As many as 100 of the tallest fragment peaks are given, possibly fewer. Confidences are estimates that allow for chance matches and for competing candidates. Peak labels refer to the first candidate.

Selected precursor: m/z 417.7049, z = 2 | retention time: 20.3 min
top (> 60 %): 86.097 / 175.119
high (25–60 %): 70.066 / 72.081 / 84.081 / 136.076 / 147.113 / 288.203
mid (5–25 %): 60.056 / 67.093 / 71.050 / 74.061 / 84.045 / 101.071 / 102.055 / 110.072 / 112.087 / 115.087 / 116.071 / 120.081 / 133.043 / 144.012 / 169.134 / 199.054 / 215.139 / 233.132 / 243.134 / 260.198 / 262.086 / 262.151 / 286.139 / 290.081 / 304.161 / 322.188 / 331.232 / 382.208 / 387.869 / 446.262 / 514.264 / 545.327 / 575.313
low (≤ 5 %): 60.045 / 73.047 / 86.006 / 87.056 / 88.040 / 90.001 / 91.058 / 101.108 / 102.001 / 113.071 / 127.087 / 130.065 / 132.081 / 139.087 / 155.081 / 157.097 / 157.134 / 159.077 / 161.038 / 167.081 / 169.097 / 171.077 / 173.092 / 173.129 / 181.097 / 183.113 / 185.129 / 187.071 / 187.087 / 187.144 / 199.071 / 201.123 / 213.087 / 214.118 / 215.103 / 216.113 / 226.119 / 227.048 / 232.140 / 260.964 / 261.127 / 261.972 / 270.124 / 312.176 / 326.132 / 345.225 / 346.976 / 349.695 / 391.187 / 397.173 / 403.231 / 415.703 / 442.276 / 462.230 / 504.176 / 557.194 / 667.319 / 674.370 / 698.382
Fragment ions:
- y1, 147.11
- y2, 260.20
- y3, 331.23
- y4, 446.26
- y5, 545.33
- y6, 674.37
- b2, 290.08
- b4, 504.18
- b5-H2O, 557.19
- a1, 133.04
- a2, 262.09
- internal VDA, 286.14
- Imm-V, 72.08
- Imm-E-H2O, 84.05
- Imm-K-NH3, 84.08
- Imm-L/I, 86.10
- Imm-D, 88.04
- Imm-K, 101.11
- Imm-E, 102.06
First choice: C[Carbamidomethyl]EVDALK, probability 0.80; else another sequence or form, probability 0.20

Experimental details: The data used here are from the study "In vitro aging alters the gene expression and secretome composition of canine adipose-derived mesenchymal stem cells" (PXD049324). Sample origin: Canis lupus familiaris. Proteolysis: trypsin. Acquisition instrument: Q Exactive Plus.